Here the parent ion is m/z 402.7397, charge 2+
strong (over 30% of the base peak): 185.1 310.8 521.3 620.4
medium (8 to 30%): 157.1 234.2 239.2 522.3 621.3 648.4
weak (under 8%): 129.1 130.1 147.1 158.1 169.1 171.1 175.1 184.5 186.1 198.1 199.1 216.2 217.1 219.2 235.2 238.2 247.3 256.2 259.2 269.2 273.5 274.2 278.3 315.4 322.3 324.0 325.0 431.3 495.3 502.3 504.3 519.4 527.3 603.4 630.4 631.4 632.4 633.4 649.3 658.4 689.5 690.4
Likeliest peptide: ALVFAQR (near certain)
Mods: none; Formula: C37H61N11O9; Monoisotopic mass: 803.4654 Da; Mass error: -0.7 ppm; Residues whose order the peaks leave open: A1-L2
Identified fragments: {"a2 or y1-H2O": 157.1, "y1": 175.1, "b2": 185.1, "a3": 256.2, "y5++": 310.8, "b4": 431.3, "b5": 502.3, "y4": 521.3, "y4 iso1": 522.3, "y5": 620.4, "y5 iso1": 621.3, "b6": 630.4, "b6 iso1": 631.4}

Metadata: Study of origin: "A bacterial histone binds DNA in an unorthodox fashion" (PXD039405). Recorded for this sample: organism: Bdellovibrio bacteriovorus; material: cells; extract: sucrose gradient top fraction (soluble cytosolic proteins); method: LTQ Orbitrap Velos, CID, 120 min stepped gradient. The digest was prepared with trypsin. Which fragmentation method? CID. Fragment tolerance: 0.5 m/z.